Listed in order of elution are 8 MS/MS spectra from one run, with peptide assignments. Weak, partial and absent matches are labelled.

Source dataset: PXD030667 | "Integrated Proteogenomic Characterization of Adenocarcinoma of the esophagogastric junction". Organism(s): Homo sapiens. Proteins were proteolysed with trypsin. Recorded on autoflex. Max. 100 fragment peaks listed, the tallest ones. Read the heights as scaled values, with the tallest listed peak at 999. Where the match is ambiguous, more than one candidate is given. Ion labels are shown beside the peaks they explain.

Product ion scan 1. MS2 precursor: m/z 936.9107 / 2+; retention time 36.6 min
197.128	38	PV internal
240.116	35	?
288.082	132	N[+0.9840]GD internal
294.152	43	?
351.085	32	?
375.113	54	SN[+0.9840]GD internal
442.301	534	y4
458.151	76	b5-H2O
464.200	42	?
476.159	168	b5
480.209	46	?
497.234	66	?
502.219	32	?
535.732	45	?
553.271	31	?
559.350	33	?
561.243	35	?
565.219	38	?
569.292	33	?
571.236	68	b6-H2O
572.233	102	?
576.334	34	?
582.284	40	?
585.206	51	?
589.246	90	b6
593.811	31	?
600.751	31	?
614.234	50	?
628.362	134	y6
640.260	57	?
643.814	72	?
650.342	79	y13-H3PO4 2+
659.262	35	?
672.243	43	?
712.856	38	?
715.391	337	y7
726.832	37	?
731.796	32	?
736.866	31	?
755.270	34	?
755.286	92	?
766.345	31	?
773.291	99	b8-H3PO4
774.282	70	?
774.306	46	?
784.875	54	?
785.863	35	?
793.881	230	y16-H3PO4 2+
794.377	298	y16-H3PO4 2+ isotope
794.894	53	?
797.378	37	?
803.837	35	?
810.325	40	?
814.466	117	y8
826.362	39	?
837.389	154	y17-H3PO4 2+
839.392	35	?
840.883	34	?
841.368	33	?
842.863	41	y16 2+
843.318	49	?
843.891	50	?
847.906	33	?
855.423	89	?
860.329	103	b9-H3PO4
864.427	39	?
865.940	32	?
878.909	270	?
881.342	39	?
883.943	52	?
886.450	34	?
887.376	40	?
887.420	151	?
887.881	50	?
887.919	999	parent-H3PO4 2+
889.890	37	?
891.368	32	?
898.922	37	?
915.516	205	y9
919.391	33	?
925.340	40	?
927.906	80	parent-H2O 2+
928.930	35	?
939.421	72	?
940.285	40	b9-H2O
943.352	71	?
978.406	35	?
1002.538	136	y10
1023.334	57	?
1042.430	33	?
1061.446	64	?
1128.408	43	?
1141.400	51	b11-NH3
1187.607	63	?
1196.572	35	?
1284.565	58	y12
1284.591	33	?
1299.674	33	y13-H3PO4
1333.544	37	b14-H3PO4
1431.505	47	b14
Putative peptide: TSN[+0.9840]GDLS[+79.9663]DSTVSADPVVK - probable

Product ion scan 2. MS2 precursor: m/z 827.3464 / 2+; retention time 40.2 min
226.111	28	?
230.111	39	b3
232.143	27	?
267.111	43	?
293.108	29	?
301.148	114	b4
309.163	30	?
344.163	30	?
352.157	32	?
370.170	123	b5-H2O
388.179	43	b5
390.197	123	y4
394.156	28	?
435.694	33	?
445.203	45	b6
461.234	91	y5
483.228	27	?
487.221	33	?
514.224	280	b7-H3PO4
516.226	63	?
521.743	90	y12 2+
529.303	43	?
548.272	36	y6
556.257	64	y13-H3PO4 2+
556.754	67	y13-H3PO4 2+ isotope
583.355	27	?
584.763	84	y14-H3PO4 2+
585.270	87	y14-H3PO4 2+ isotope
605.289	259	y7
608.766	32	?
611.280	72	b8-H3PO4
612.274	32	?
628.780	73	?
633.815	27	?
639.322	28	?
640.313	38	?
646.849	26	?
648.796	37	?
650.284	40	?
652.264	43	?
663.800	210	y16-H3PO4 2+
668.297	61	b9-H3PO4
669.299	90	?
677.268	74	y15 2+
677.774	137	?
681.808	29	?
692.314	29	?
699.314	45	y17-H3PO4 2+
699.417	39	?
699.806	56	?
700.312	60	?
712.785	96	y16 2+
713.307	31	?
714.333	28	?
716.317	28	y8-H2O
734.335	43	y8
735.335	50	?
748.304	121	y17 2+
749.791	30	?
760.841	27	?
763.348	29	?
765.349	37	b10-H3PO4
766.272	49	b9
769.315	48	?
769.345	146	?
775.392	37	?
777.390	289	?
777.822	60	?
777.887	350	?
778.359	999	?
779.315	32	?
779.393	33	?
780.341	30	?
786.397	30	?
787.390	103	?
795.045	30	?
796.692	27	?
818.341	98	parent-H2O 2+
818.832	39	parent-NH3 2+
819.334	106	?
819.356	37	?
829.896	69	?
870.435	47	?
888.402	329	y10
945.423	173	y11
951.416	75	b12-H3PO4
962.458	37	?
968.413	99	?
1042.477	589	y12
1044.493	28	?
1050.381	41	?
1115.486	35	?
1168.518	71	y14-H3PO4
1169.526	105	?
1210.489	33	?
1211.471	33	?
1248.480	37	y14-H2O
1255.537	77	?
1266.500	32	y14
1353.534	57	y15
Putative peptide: ASAASGS[+79.9663]PGPGEGSAGGEK - secure

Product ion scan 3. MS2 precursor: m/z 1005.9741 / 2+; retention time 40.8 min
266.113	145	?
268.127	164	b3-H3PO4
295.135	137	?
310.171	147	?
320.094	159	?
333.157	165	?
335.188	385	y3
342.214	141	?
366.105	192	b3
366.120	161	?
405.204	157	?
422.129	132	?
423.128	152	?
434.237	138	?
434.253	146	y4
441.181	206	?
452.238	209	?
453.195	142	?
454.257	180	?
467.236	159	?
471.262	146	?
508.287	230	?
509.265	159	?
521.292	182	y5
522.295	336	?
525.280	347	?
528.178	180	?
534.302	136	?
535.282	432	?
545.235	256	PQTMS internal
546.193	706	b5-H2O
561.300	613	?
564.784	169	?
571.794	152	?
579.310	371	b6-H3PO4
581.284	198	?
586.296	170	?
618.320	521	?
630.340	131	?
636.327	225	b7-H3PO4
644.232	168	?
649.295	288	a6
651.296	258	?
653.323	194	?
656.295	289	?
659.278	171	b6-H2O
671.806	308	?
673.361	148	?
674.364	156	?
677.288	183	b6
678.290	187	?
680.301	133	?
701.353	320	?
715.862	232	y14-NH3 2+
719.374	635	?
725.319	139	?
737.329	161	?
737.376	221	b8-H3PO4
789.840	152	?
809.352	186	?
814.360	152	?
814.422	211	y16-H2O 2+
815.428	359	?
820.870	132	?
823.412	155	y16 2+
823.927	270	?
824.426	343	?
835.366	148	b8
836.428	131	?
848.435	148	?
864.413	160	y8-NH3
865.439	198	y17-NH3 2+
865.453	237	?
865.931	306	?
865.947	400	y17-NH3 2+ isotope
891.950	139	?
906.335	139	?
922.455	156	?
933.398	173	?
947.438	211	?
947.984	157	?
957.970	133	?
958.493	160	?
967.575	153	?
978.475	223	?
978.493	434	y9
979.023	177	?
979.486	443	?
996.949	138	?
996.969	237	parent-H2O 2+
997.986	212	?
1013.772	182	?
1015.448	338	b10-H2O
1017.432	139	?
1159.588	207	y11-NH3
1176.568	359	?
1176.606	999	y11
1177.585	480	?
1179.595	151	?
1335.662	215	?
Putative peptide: PS[+79.9663]TPTLGTPTPQTMSVSTK - uncertain; PST[+79.9663]PTLGTPTPQTMSVSTK - uncertain
The peaks do not settle the modification site.

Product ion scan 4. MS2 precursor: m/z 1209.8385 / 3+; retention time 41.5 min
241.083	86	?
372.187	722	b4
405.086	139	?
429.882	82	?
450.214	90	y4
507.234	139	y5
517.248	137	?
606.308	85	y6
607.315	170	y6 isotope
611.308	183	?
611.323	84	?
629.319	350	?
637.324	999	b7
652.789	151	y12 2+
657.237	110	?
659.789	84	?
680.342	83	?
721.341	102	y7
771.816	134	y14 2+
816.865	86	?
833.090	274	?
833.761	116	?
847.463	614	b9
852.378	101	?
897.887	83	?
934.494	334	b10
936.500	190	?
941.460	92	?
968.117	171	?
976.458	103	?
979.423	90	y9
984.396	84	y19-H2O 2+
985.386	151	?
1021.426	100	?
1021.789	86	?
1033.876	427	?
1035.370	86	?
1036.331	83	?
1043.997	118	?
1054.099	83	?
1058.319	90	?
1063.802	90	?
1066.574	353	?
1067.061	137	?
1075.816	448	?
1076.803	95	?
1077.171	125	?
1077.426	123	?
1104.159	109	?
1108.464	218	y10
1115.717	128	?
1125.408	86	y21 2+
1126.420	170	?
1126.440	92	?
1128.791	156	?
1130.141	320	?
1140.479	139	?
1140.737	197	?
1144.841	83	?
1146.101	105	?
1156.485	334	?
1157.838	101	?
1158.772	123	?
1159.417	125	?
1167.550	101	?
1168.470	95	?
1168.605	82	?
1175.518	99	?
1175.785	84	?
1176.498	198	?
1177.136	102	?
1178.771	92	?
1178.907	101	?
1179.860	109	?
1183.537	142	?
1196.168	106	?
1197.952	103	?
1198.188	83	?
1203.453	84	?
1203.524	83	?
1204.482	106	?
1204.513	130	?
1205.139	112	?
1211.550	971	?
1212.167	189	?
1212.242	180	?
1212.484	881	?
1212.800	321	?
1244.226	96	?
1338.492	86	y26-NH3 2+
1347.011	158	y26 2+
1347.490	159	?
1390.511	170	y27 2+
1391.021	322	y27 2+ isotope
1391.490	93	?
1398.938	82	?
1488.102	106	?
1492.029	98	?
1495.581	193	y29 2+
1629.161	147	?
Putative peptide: ATAQPPAPLSPDSGSPS[+79.9663]PDSGSAS[+79.9663]PVEEEDVGSSEK as its M+1 isotope - outside chance; ATAQPPAPLSPDSGSPSPDSGS[+79.9663]AS[+79.9663]PVEEEDVGSSEK as its M+1 isotope - outside chance; ATAQPPAPLSPDSGSPSPDS[+79.9663]GSAS[+79.9663]PVEEEDVGSSEK as its M+1 isotope - outside chance; ATAQPPAPLSPDSGS[+79.9663]PSPDSGSAS[+79.9663]PVEEEDVGSSEK as its M+1 isotope - outside chance
The peaks do not settle the modification site.

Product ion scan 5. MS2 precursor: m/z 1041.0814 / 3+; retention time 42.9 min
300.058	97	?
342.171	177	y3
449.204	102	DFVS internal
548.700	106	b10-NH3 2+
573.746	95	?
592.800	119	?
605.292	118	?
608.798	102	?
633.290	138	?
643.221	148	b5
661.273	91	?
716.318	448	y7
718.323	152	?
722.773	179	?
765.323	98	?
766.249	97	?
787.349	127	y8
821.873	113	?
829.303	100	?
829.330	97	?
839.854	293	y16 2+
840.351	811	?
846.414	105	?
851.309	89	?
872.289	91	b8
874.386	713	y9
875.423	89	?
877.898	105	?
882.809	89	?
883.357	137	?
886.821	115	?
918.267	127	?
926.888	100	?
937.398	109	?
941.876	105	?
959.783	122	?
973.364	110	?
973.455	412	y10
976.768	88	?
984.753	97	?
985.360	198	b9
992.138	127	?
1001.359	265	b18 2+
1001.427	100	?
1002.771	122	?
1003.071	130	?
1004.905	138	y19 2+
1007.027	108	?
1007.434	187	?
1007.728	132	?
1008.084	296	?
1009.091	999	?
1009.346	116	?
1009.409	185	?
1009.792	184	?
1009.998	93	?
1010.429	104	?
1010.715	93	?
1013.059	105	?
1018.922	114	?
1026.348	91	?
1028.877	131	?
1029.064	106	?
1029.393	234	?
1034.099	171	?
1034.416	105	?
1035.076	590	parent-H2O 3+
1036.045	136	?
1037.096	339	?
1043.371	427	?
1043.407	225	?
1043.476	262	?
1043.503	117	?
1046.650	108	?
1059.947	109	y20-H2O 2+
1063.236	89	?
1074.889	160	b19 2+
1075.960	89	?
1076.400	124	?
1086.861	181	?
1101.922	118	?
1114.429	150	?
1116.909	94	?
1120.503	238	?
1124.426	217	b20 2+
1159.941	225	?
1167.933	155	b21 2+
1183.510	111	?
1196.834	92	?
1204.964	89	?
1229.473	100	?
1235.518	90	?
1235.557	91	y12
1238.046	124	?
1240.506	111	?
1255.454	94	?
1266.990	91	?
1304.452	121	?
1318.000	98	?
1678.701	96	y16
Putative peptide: KS[+79.9663]MSEDGGLQESNPC[+57.0215]ADDFVSASTADVSH - uncertain; KSMS[+79.9663]EDGGLQESNPC[+57.0215]ADDFVSASTADVSH - uncertain
The peaks do not settle the modification site.

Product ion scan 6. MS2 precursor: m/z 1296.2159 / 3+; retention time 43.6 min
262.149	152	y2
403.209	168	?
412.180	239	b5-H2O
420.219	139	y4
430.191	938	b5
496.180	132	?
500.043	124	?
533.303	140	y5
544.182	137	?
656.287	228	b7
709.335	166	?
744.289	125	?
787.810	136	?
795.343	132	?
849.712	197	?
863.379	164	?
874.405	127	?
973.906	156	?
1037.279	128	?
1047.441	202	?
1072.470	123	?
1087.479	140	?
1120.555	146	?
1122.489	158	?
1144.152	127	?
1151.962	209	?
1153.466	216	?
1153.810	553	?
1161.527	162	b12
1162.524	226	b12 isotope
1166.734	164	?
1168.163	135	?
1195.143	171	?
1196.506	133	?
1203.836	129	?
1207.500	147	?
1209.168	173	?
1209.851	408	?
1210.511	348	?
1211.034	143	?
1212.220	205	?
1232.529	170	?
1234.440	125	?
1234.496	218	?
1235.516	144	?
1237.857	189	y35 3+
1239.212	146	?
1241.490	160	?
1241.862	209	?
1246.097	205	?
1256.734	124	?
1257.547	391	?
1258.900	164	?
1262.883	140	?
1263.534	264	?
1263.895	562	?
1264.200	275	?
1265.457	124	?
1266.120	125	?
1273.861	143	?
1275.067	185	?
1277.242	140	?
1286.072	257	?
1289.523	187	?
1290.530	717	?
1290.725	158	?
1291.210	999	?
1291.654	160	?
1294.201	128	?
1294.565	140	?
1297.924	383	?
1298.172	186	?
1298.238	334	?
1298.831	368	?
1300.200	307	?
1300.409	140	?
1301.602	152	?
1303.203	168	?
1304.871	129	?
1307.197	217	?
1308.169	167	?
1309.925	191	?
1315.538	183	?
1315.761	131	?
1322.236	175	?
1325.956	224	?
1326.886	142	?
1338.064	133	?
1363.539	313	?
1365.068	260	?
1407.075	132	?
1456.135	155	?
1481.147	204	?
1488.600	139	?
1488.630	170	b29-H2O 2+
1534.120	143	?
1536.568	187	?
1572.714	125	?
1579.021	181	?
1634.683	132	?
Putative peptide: SSSPAPEFLASSPPDNKSPDEATAADQES[+79.9663]EDDLSASR as its M+1 isotope - outside chance; SSSPAPEFLASS[+79.9663]PPDNKSPDEATAADQESEDDLSASR as its M+1 isotope - outside chance; SSSPAPEFLASSPPDNKS[+79.9663]PDEATAADQESEDDLSASR as its M+1 isotope - outside chance; SSSPAPEFLAS[+79.9663]SPPDNKSPDEATAADQESEDDLSASR as its M+1 isotope - outside chance
The peaks do not settle the modification site.

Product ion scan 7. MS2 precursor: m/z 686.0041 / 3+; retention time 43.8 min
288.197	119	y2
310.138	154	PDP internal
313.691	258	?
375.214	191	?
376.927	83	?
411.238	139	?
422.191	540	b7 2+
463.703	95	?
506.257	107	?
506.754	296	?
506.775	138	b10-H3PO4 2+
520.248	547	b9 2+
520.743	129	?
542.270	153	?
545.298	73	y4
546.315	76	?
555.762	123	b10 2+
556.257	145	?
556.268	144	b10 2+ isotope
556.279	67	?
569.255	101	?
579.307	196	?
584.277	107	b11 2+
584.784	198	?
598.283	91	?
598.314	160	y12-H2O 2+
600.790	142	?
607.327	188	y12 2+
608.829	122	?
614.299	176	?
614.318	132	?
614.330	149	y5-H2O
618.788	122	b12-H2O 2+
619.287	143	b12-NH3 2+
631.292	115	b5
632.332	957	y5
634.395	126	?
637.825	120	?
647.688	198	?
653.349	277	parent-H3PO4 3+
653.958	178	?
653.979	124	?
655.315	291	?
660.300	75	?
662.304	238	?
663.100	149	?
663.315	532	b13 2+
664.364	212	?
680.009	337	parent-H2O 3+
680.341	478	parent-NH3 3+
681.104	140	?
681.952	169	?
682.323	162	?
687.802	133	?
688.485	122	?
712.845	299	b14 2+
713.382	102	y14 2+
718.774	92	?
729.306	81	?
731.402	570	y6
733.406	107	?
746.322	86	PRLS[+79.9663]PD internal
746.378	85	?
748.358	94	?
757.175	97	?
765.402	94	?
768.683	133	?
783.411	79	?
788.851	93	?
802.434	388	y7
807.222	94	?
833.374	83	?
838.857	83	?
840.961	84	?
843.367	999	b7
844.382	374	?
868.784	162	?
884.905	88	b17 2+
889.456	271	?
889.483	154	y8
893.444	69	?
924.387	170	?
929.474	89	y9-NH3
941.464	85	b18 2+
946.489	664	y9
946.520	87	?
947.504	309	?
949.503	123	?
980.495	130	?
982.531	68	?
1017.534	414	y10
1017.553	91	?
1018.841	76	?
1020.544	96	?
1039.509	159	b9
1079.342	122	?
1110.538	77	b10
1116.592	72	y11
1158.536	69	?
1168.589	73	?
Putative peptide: PPRLS[+79.9663]PDPVAGSAVSQELR - secure

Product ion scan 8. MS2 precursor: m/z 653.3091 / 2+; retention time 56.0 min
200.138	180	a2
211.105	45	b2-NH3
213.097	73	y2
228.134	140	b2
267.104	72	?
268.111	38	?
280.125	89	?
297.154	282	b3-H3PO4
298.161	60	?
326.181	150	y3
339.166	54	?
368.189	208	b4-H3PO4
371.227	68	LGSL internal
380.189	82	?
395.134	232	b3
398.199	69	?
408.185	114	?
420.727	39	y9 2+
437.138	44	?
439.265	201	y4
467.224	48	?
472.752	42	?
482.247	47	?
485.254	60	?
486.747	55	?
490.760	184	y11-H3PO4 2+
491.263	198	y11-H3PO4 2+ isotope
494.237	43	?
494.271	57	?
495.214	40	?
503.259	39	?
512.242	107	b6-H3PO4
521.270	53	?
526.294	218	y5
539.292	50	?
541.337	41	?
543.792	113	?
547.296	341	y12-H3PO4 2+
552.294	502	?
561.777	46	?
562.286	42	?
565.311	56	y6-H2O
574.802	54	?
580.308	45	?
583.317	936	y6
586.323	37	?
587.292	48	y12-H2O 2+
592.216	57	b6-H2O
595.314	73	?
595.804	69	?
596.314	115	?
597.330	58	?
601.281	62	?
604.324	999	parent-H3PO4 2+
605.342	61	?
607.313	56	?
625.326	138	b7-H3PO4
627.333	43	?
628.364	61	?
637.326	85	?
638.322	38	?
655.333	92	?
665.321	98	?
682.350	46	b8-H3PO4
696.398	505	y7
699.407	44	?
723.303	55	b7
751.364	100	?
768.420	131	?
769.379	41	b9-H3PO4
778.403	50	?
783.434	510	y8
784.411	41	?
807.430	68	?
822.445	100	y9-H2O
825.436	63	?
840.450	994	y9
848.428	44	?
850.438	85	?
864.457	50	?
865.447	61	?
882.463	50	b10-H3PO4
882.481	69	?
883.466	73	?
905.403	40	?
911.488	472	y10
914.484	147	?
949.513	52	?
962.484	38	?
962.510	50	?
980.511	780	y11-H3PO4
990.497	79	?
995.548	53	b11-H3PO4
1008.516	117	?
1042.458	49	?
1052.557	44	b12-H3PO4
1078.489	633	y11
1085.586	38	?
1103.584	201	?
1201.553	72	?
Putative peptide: NIS[+79.9663]AGSLGSLLGH - secure